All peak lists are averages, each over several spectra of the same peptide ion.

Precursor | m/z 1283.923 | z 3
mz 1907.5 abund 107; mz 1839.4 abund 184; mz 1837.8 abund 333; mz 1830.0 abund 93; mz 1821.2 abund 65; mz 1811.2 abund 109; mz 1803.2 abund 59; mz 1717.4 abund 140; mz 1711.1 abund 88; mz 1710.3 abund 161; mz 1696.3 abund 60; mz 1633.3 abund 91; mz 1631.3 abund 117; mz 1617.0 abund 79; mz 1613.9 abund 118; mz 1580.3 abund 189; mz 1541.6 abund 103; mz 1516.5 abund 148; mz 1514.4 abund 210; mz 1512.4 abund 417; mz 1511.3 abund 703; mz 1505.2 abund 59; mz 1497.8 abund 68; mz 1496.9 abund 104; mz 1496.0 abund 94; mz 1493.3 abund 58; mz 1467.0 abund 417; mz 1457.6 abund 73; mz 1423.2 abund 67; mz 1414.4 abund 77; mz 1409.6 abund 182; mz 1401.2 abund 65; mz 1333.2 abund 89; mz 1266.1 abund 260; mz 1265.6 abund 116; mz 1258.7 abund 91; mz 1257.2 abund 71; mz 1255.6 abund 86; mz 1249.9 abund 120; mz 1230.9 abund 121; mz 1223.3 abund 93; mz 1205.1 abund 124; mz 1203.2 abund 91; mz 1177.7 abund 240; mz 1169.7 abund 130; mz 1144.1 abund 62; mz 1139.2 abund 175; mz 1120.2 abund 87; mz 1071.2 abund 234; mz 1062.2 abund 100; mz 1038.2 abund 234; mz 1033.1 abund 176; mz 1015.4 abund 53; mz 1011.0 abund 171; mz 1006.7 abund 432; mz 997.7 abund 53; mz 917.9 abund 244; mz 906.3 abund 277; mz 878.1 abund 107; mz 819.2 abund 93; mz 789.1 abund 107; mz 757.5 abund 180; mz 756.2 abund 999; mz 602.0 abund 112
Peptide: IYEGQVEVNGDEYNVESIDGQPGAFTC[Carbamidomethyl]YLDAGLAR
Confidence: good, 90%
Mods: carbamidomethylation on C27
Elemental formula: C167H249N43O60S
Calculated monoisotopic mass: 3848.7476 Da
Source protein: Large ribosomal subunit protein uL18 (Rpl5, P09895)
Protein's organism: Rattus norvegicus
Residues whose order the peaks leave open: I1-V6, G10-E12, V15-E16, S17-I18, D19-Q21, G23-F25, Y28-L29, D30-A31, G32-L33, A34-R35
Fragment assignments:
mz 1907.5 abund 107 b17-H2O or y18-NH3; mz 1839.4 abund 184 n/a; mz 1837.8 abund 333 n/a; mz 1830.0 abund 93 n/a; mz 1821.2 abund 65 n/a; mz 1811.2 abund 109 n/a; mz 1803.2 abund 59 b33^2+; mz 1717.4 abund 140 b31^2+; mz 1711.1 abund 88 n/a; mz 1710.3 abund 161 n/a; mz 1696.3 abund 60 n/a; mz 1633.3 abund 91 n/a; mz 1631.3 abund 117 n/a; mz 1617.0 abund 79 n/a; mz 1613.9 abund 118 n/a; mz 1580.3 abund 189 y29^2+; mz 1541.6 abund 103 n/a; mz 1516.5 abund 148 y28^2+; mz 1514.4 abund 210 n/a; mz 1512.4 abund 417 y14 isotope; mz 1511.3 abund 703 y14; mz 1505.2 abund 59 n/a; mz 1497.8 abund 68 n/a; mz 1496.9 abund 104 n/a; mz 1496.0 abund 94 n/a; mz 1493.3 abund 58 y14-H2O; mz 1467.0 abund 417 y27^2+; mz 1457.6 abund 73 y27-H2O^2+; mz 1423.2 abund 67 n/a; mz 1414.4 abund 77 y13; mz 1409.6 abund 182 y26^2+; mz 1401.2 abund 65 n/a; mz 1333.2 abund 89 b12; mz 1266.1 abund 260 n/a; mz 1265.6 abund 116 n/a; mz 1258.7 abund 91 y23^2+; mz 1257.2 abund 71 n/a; mz 1255.6 abund 86 n/a; mz 1249.9 abund 120 y23-H2O^2+; mz 1230.9 abund 121 n/a; mz 1223.3 abund 93 n/a; mz 1205.1 abund 124 n/a; mz 1203.2 abund 91 n/a; mz 1177.7 abund 240 y22^2+; mz 1169.7 abund 130 b21^2+; mz 1144.1 abund 62 n/a; mz 1139.2 abund 175 y10; mz 1120.2 abund 87 y21^2+; mz 1071.2 abund 234 b10-H2O or y20^2+; mz 1062.2 abund 100 n/a; mz 1038.2 abund 234 y9; mz 1033.1 abund 176 n/a; mz 1015.4 abund 53 b9-NH3; mz 1011.0 abund 171 n/a; mz 1006.7 abund 432 y19^2+; mz 997.7 abund 53 n/a; mz 917.9 abund 244 n/a; mz 906.3 abund 277 y17^2+; mz 878.1 abund 107 y8; mz 819.2 abund 93 b7; mz 789.1 abund 107 n/a; mz 757.5 abund 180 n/a; mz 756.2 abund 999 y14^2+; mz 602.0 abund 112 y6

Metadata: Biological source: Rattus norvegicus. Frag. method: CID. MS2 resolution: low (0.5 m/z tolerance).